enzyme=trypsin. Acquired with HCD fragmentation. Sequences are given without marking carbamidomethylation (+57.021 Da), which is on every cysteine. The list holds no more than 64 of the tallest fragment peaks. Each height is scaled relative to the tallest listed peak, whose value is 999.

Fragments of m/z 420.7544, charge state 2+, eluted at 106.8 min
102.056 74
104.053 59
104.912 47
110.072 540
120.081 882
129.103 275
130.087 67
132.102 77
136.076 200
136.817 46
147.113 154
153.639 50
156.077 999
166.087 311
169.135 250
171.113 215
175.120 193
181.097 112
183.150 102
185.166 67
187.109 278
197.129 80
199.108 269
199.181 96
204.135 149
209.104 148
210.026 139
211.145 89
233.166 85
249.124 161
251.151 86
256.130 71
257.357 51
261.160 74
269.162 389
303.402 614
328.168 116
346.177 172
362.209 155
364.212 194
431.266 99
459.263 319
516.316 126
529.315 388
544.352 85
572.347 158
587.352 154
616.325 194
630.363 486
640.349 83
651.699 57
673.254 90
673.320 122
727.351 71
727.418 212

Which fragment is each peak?
156.077 [y1]; 269.162 [y2]; 529.315 [y4]; 630.363 [y5]; 727.418 [y6]; 364.212 [y6²⁺]; 211.145 [b2]; 459.263 [b4]; 572.347 [b5]; 251.151 [y2-H2O]; 183.150 [a2]; 431.266 [a4]; 544.352 [a5]; 171.113 [int. PT-CO]; 181.097 [int. PT-H2O]; 199.108 [int. PT]; 233.166 [int. FI-CO]; 249.124 [int. TF]; 261.160 [int. FI]; 328.168 [int. PTF-H2O]; 346.177 [int. PTF]; 362.209 [int. TFI]; 110.072 [immonium H]; 120.081 [immonium F]

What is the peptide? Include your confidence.
IPTFILH (confidence 0.99)

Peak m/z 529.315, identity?
m/z 529.315 represents y4, namely the last 4 residues (FILH), charge 1+.

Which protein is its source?
SD22712p (CG5377, Q8MRU8), residues 218 to 224; the same sequence is also encoded elsewhere (other genes: 1).